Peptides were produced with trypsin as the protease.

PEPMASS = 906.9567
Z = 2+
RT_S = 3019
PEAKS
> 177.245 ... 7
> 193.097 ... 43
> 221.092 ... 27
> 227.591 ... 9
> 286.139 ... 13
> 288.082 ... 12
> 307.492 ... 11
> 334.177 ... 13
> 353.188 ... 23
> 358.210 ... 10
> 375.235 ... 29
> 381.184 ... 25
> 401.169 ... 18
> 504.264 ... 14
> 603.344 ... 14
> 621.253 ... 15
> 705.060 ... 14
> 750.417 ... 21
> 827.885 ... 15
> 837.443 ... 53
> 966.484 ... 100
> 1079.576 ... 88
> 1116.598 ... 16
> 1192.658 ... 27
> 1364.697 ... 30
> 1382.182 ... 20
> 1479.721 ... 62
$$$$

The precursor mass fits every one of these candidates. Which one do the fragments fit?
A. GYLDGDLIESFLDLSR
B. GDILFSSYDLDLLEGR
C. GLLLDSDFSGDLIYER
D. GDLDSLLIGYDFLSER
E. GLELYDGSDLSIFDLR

Option: A; peptide: GYLDGDLIESFLDLSR. Matched b and y ions stand at 12 for A, 1 for B, 0 for C, 2 for D and 1 for E.

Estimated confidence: 0.99
Fragment ions:
| m/z | ion |
|---|---|
| 375.235 | y3+ |
| 603.344 | y5+ |
| 750.417 | y6+ |
| 837.443 | y7+ |
| 966.484 | y8+ |
| 1079.576 | y9+ |
| 1192.658 | y10+ |
| 1364.697 | y12+ |
| 1479.721 | y13+ |
| 221.092 | b2+ |
| 334.177 | b3+ |
| 621.253 | b6+ |
| 358.210 | y3-NH3+ |
| 193.097 | a2+ |
| 286.139 | internal-LDG |
| 288.082 | internal-DGD |
| 401.169 | internal-LDGD |